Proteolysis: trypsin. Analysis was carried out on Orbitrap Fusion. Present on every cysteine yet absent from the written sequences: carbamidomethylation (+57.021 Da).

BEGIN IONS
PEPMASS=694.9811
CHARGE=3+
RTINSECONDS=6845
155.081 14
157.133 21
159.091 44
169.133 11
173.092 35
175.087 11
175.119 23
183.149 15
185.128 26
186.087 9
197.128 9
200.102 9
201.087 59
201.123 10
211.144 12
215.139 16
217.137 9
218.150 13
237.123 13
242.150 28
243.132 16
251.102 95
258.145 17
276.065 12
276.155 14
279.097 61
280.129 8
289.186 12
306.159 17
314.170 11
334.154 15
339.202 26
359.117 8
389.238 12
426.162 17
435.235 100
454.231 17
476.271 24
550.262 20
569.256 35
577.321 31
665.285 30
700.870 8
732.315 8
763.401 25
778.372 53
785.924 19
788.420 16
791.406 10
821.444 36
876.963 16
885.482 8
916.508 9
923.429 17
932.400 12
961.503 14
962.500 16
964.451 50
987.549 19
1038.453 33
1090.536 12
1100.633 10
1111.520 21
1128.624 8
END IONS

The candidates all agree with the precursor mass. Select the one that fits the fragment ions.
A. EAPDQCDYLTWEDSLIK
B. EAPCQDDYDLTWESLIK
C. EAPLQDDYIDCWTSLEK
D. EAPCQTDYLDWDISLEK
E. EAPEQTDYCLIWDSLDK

The answer is C, EAPLQDDYIDCWTSLEK.

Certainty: 99%
Annotated peaks:
- imm. W, 159.091
- a2, 173.092
- b2, 201.087
- y2-18, 258.145
- y2, 276.155
- b3-18, 280.129
- int PLQ, 339.202
- int QDD, 359.117
- y3, 389.238
- int PLQD, 454.231
- y4, 476.271
- int PLQDD, 569.256
- y5, 577.321
- int PLQDDY, 732.315
- y6, 763.401
- y7, 923.429
- b8, 932.400
- y8, 1038.453
Likely also present: AEIQAGLNDAIAKADAEIAAK, charge 3, m/z 695.04; its peaks: y2 218.150, y3 289.186, b3 314.170, y8 788.420, y9 916.508, y10 987.549, y11 1100.633